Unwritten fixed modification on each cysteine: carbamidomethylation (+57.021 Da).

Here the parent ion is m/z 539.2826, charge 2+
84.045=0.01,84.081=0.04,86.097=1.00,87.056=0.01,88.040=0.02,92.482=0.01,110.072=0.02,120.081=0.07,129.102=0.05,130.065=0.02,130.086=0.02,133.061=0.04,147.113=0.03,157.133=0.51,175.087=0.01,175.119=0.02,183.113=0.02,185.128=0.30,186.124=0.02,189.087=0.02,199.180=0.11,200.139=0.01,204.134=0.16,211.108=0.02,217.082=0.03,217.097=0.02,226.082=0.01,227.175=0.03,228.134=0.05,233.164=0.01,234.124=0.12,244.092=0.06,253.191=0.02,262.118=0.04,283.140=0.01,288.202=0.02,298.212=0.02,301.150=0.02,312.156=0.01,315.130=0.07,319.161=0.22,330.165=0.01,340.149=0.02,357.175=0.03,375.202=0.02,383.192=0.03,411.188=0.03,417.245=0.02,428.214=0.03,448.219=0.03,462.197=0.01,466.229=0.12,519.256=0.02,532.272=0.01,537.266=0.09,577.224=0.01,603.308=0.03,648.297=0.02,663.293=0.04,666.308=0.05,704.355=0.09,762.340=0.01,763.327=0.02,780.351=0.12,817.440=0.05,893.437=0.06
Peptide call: ALLNEAFN[Deamidated]GK
Estimated confidence: 99%
Other possibilities: none in contention
Backbone bonds with an ion: 8 of 9; Source protein: Glycine N-methyltransferase (gnmt, A0A8P4JUS2); Residues: 263-272; Residues the ladder does not order: A1-L2
Interpreted peaks:
84.045,E-H2O immonium
84.081,K-NH3 immonium
86.097,L/I immonium
87.056,N immonium
120.081,F immonium
129.102,y1-H2O+
130.086,y1-NH3+
147.113,y1+
157.133,a2+
185.128,b2+
186.124,y2-H2O+
199.180,int. LL-CO
200.139,int. LN-CO
204.134,y2+
226.082,int. NE-H2O
227.175,int. LL
228.134,int. LN
244.092,int. NE
298.212,b3+
301.150,y3-H2O+
315.130,int. NEA
319.161,y3+
357.175,int. LNE
428.214,int. LNEA
448.219,y4-H2O+
462.197,int. NEAF
466.229,y4+
537.266,y5+
648.297,y6-H2O+
666.308,y6+
762.340,y7-H2O+
763.327,y7-NH3+
780.351,y7+
893.437,y8+

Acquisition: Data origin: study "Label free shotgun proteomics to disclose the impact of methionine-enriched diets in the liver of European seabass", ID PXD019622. Sample: Dicentrarchus labrax. Conditions of this sample: material: liver; time: 85 days of feeding. Enzyme: trypsin. The data come from Q Exactive.